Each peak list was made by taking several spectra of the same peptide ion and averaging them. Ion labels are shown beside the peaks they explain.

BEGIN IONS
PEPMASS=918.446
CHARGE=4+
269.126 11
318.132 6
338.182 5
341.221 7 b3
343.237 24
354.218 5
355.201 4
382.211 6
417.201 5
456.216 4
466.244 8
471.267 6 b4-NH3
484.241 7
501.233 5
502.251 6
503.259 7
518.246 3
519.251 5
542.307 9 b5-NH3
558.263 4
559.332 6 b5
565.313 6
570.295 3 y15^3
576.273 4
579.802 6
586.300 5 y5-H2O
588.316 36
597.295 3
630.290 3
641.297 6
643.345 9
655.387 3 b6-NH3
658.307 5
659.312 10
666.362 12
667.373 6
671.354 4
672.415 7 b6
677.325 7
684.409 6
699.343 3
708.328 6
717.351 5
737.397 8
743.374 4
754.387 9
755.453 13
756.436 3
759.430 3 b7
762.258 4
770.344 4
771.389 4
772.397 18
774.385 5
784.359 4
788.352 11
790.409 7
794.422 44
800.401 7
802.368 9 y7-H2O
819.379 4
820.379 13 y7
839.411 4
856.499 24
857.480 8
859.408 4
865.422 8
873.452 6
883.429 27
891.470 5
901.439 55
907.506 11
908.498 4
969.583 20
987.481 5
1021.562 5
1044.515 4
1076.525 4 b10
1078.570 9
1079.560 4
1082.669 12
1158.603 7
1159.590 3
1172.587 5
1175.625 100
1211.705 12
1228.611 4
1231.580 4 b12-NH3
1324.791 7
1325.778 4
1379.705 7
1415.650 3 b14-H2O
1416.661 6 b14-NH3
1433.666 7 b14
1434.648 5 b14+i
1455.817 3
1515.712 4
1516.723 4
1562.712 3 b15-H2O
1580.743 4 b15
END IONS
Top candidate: QVLFALSSDDGDQGFPGN[Deamidated]LGATVQYRLTDDNRIS
ID confidence: fair
Not ruled out: QVLFALSSDDGDQGFPGNLGATVQYRLTDDNR[Deamidated]IS (speculative)
The fragments leave the site open.
Protein match: Aldose 1-epimerase (galM, P0A9C3); Position in protein: 124-157; Taxon: Escherichia coli

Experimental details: Organism(s): Escherichia coli. The experiment used HCD for fragmentation.